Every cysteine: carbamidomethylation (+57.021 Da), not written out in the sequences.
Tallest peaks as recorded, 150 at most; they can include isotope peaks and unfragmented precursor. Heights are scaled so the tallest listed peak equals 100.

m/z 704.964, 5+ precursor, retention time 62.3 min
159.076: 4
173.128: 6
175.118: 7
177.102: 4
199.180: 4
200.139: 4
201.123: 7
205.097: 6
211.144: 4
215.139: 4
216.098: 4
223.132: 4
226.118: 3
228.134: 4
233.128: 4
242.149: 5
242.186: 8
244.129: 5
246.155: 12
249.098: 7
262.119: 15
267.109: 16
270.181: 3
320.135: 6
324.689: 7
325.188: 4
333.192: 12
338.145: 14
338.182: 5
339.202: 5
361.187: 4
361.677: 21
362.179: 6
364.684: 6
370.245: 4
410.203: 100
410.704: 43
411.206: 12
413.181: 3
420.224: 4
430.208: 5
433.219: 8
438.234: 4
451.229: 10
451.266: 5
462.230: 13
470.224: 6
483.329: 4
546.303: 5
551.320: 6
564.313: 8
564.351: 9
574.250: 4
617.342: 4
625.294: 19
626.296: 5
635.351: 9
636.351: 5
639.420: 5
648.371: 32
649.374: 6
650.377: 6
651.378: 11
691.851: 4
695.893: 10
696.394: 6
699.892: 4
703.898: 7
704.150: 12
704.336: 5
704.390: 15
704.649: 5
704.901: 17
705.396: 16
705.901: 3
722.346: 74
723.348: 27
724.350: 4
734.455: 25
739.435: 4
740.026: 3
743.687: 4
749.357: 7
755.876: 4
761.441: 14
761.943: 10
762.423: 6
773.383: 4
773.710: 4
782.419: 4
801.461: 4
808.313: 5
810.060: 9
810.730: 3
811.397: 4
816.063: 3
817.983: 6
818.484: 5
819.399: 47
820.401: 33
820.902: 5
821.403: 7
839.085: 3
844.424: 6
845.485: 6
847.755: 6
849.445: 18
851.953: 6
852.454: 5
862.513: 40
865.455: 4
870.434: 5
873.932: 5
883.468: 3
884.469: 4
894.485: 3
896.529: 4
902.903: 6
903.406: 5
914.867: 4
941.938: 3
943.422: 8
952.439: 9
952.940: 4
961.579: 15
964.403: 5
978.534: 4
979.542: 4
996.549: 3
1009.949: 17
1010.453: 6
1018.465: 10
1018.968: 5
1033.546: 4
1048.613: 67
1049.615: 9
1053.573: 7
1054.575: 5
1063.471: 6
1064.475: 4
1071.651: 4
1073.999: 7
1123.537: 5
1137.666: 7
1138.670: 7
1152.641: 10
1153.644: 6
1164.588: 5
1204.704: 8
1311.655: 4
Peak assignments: 438.234: y3; 551.320: y4; 648.371: y5; 324.689: y5 2+; 849.445: y7; 1311.655: y23 2+; 902.903: b16 2+; 952.439: b17 2+; 1009.949: b18 2+; 1073.999: b19 2+; 1123.537: b20 2+; 749.357: b20 3+; 816.063: b22 3+; 420.224: y3-H2O; 159.076: a2; 325.188: y5 2+ M+1; 649.374: y5 M+1; 903.406: b16 2+ M+1; 952.940: b17 2+ M+1; 1010.453: b18 2+ M+1
Sequence: ADVDLTKRAGECTEEEVDKVVTIISNPLQYK - fairly confident, 90%
Bond coverage: 11 of 30
Measured neutral mass: 3519.784 Da
Looks chimeric with: GFGVSVQGIIIYR [z=2] - 175.118: y1; 205.097: b2; 262.119: b3; 338.182: y2; 361.187: b4; 451.266: y3; 564.351: y4; 734.455: y6; 862.513: y7; 961.579: y8; 1048.613: y9; 1204.704: y11

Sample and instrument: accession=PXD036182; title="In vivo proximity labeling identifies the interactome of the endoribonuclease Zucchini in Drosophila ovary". The sample under study is from Drosophila melanogaster. Sample conditions: material: ovary; genotype: transgenic Zucchini-TurboID; treatment: bait: Zucchini-TurboID; extract: streptavidin-enriched biotinylated peptides. The proteins underwent trypsin digestion. Instrument: Orbitrap Eclipse, HCD.